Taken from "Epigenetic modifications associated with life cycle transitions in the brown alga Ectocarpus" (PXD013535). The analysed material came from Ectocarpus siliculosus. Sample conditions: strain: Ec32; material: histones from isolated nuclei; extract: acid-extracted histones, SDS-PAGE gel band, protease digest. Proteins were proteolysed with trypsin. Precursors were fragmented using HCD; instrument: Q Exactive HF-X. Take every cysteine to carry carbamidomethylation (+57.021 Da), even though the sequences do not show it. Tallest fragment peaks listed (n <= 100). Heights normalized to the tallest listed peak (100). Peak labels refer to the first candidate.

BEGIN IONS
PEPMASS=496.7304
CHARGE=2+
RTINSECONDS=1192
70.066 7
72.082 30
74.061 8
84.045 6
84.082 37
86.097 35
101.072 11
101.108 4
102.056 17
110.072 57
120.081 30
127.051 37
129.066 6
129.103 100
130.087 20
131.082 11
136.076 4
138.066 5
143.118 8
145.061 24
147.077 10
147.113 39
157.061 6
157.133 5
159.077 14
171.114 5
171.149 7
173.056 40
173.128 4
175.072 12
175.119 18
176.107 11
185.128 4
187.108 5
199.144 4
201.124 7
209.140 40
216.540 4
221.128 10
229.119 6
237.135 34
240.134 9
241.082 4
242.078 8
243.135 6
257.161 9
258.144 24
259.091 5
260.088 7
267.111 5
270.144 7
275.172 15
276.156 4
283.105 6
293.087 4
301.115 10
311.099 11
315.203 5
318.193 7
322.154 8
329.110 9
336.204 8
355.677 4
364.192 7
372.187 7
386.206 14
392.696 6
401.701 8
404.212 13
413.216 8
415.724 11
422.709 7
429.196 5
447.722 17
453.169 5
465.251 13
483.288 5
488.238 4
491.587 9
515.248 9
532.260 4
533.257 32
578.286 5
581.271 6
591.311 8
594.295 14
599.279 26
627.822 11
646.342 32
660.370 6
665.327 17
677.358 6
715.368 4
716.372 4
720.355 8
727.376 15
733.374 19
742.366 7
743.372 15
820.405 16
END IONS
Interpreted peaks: 84.045: immonium E-H2O | 84.082: immonium K-NH3 | 86.097: immonium L/I | 101.072: immonium Q | 101.108: immonium K | 102.056: immonium E | 129.103: y1-H2O | 130.087: y1-NH3 | 145.061: a2 | 147.113: y1 | 173.056: b2 | 242.078: b3-H2O | 257.161: y2-H2O | 258.144: y2-NH3 | 260.088: b3 | 275.172: y2 | 329.110: b4-H2O | 386.206: y3-H2O | 401.701: y7-H2O++ | 404.212: y3 | 515.248: y4-H2O | 533.257: y4 | 646.342: y5 | 715.368: y6-H2O | 733.374: y6 | 820.405: y7
Best match: GDSSLEEQK
Reliability: 0.99
Calculated monoisotopic mass: 991.4458 Da; Mass error: +0.4 ppm; Bonds covered: 7 of 8; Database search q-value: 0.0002; Protein match: 60S ribosomal protein L13 (Esi_0084_0036, D7G7K6); Protein positions: 136-144; Taxon: Ectocarpus siliculosus
Probable co-eluting peptide: HVVEEAVKGEHEK/3 at m/z 497.59, with 237.135: b2 | 276.156: y2 | 336.204: b3 | 413.216: y3 | 599.279: y5 | 665.327: b6 | 727.376: y6